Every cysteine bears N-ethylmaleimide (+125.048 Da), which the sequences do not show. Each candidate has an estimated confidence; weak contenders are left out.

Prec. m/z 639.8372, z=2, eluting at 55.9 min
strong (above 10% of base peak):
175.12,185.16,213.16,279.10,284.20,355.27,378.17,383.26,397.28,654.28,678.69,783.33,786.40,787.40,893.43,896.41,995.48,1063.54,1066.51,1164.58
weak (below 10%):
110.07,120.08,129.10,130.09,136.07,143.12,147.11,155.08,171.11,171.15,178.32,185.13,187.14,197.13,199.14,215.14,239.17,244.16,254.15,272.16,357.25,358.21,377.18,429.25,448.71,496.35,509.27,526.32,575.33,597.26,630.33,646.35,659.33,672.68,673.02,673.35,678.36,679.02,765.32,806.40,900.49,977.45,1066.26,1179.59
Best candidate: VLAVLEGGYSDR, almost certain, 99%
Molecular formula: C56H91N15O19 | Precursor mass error: -1.3 ppm | Backbone bonds with an ion: 8 of 11 | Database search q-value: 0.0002 | Measured neutral mass: 1277.660 Da | Stretches of unproven order: V1-L2, G8-Y9, S10-D11
Interpreted peaks: {"136.07": "immonium Y", "143.12": "int. AV-CO", "171.11": "int. AV", "175.12": "y1", "185.13": "int. LA", "185.16": "a2", "213.16": "b2", "284.20": "b3", "355.27": "a4", "377.18": "y3", "383.26": "b4", "397.28": "int. LAVL", "448.71": "y8++", "496.35": "b5", "597.26": "y5", "654.28": "y6", "765.32": "y7-H2O", "783.33": "y7", "896.41": "y8", "995.48": "y9", "1066.51": "y10"}

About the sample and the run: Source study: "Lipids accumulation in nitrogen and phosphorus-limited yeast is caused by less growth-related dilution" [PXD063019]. The study's record names Yarrowia lipolytica and Rhodotorula toruloides. Sample details: strain: IFO0880; material: cells; method: label-free data-dependent acquisition, Orbitrap Fusion Lumos. The peptides result from digestion with trypsin. Fragmentation technique: HCD.